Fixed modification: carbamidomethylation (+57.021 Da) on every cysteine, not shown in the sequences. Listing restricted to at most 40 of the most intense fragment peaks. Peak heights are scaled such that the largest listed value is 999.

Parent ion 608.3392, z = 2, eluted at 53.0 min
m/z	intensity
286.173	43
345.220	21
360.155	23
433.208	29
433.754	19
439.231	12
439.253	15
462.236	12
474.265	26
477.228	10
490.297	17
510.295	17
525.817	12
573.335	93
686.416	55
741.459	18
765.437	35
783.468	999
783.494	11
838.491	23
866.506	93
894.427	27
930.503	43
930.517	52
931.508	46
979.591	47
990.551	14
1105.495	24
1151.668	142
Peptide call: TALM(ox)PIVEAVR
P(correct): 99%
Also possible: n/a
Monoisotopic mass: 1214.6693 Da | Precursor mass error: -4.5 ppm | Intensity explained: 76% | Protein match: Apolipoprotein A-Ib (apoa1b, A0A8C9ZIM2) | Protein positions: 179-189 | Stretches of unproven order: T1-L3, A9-R11
Peak annotations:
m/z 286.17: b3
m/z 345.22: y3
m/z 433.21: b4
m/z 439.25: int PIVE
m/z 474.27: y4
m/z 573.34: y5
m/z 686.42: y6
m/z 783.47: y7
m/z 866.51: y8-CH4SO
m/z 930.50: y8
m/z 931.51: y8 13C
m/z 979.59: y9-CH4SO

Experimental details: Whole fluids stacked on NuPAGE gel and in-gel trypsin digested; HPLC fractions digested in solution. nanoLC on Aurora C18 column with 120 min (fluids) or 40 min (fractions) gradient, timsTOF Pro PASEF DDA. Digest: trypsin. The instrument was timsTOF Pro.